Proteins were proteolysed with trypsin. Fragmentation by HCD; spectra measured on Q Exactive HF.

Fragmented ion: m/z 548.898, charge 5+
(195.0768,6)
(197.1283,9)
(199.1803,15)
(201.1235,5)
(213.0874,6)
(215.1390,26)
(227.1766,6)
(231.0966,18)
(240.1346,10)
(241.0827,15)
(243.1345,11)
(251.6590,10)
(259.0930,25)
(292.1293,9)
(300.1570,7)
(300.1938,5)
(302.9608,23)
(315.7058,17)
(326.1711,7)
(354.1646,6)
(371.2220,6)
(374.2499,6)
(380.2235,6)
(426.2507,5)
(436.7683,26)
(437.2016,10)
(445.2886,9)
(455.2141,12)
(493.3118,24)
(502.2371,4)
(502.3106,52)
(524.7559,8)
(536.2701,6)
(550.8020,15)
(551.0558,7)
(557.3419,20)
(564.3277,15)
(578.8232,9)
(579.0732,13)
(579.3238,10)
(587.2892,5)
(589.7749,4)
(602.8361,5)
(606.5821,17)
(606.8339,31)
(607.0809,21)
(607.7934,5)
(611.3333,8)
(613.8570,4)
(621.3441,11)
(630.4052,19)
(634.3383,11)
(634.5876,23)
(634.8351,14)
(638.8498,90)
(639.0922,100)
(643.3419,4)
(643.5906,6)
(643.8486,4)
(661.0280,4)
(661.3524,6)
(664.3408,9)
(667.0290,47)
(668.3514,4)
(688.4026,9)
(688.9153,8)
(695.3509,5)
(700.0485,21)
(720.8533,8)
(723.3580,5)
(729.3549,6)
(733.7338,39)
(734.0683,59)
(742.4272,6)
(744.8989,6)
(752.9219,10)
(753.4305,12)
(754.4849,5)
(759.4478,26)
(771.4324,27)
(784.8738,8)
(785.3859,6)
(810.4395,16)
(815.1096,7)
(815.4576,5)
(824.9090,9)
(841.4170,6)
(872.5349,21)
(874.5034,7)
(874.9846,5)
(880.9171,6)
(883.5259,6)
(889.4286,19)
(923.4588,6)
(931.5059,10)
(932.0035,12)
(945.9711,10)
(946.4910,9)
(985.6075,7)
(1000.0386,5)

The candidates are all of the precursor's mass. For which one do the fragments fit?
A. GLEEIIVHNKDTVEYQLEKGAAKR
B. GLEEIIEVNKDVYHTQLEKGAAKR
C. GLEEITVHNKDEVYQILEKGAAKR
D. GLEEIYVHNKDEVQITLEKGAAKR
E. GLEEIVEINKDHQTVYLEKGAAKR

Choice C (GLEEITVHNKDEVYQILEKGAAKR). Match counts for b and y ions: 15 for A, 14 for B, 27 for C, 14 for D and 15 for E.

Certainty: very high, 99%
Identified fragments:
y3 +AKR 374.2499
y4 +A 445.2886
y5 +G 502.3106
y5^2+ 251.6590
y6 +K 630.4052
y6^2+ 315.7058
y7 +E 759.4478
y7^2+ 380.2235
y8 +L 872.5349
y8^2+ 436.7683
y9 +I 985.6075
y9^2+ 493.3118
y10^2+ +Q 557.3419
y11^3+ +Y 426.2507
y12^2+ +V 688.4026
y13^2+ +E 752.9219
y14^2+ +D 810.4395
y15^2+ +K 874.5034
y16^2+ +N 931.5059
y16^3+ 621.3441
y17^2+ +H 1000.0386
y17^3+ 667.0290
y18^3+ +V 700.0485
y19^3+ +T 733.7338
y20^3+ +I 771.4324
b3 +GLE 300.1570
b17^3+ 661.3524
y7-NH3 742.4272
y7-H2O^2+ 371.2220
y19^3+ isotope 734.0683
y13^2+ isotope 753.4305
y16^2+ isotope 932.0035